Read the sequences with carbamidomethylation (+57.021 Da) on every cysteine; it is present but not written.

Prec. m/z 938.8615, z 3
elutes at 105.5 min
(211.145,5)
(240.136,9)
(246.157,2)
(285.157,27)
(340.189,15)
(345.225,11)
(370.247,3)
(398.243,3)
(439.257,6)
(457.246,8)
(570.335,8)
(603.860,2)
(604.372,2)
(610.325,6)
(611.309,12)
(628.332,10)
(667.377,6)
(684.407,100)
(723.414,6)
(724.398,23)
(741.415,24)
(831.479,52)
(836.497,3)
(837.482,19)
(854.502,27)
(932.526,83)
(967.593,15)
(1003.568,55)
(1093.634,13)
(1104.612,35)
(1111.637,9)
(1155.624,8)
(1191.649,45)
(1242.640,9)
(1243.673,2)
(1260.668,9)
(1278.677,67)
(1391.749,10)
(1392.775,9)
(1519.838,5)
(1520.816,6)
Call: IGNIETLLIGSLAGALSSTATFPLEVAR (0.99)
PTMs: none | Calculated mass: 2813.5539 Da | Error: +3.1 ppm | Share of listed intensity explained: 94% | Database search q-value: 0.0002 | From protein: Adenine nucleotide transporter BT1, chloroplastic/mitochondrial (BT1, Q9SUV1) | Location: 296-323 | Protein's organism: Arabidopsis thaliana | Neutral mass: 2813.563 Da | Residues whose order the peaks leave open: I1-N3, E5-T6, G10-S11, L12-A13, G14-A15, P23-E25, A27-R28
Identified fragments:
(211.145,5) internal PL
(240.136,9) n/a
(246.157,2) y_2
(285.157,27) b_3
(340.189,15) internal PLE
(345.225,11) y_3
(370.247,3) a_4
(398.243,3) b_4
(439.257,6) internal PLEV
(457.246,8) y_4-NH3
(570.335,8) y_5-NH3
(603.860,2) n/a
(604.372,2) n/a
(610.325,6) b_6-H2O
(611.309,12) b_6-NH3
(628.332,10) b_6
(667.377,6) y_6-NH3
(684.407,100) y_6
(723.414,6) b_7-H2O
(724.398,23) b_7-NH3
(741.415,24) b_7
(831.479,52) y_7
(836.497,3) b_8-H2O
(837.482,19) b_8-NH3
(854.502,27) b_8
(932.526,83) y_8
(967.593,15) b_9
(1003.568,55) y_9
(1093.634,13) b_11-H2O
(1104.612,35) y_10
(1111.637,9) b_11
(1155.624,8) n/a
(1191.649,45) y_11
(1242.640,9) n/a
(1243.673,2) n/a
(1260.668,9) y_12-H2O
(1278.677,67) y_12
(1391.749,10) y_13
(1392.775,9) n/a
(1519.838,5) y_15
(1520.816,6) n/a

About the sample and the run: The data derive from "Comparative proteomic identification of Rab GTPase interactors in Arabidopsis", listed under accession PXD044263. The biological material was derived from Arabidopsis thaliana. Proteins were subjected to digestion with trypsin. Instrument = Q Exactive.